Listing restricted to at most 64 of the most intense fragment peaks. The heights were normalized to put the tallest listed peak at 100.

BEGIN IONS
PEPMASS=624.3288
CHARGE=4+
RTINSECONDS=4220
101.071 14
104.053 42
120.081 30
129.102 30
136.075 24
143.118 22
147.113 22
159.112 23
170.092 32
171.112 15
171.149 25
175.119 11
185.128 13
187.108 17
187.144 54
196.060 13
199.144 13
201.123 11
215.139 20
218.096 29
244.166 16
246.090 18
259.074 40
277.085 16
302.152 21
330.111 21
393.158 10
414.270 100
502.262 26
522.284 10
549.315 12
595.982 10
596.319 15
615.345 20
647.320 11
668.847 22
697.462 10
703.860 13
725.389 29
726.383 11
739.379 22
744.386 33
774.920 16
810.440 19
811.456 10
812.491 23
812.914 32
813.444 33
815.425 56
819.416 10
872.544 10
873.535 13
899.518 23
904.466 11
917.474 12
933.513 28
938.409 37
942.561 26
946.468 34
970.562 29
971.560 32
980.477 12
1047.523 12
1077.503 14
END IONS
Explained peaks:
imm. M	104.053
y1-H2O	129.102
y1	147.113
a2	187.144
b2	215.139
y2	244.166
int MAV	302.152
y12(2+)	668.847
y13(2+)	725.389
b8-H2O	726.383
b8	744.386
y14(2+)	774.920
y15(2+)	810.440
y17(2+)	904.466
b10	946.468
y9	980.477
y20(2+)	1047.523
Likeliest peptide: TLSVANTGMAVIIDKGEANDIHPK - 90%
PTMs: none | Elemental formula: C107H180N30O36S | Monoisotopic mass: 2493.2897 Da | Matched intensity: 28% | Backbone bonds with an ion: 11 of 23 | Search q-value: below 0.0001 | Neutral mass: 2493.286 Da | Order not fixed by the main ion series: T1-L2, S3-V4, A5-T7, I13-K15, G16-H22

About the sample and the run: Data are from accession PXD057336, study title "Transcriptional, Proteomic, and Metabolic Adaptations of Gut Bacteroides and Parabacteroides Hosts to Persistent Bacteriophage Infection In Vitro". The peptides come from proteins digested with trypsin. The mass spectrometer used was Orbitrap Exploris 480, with HCD as the fragmentation method.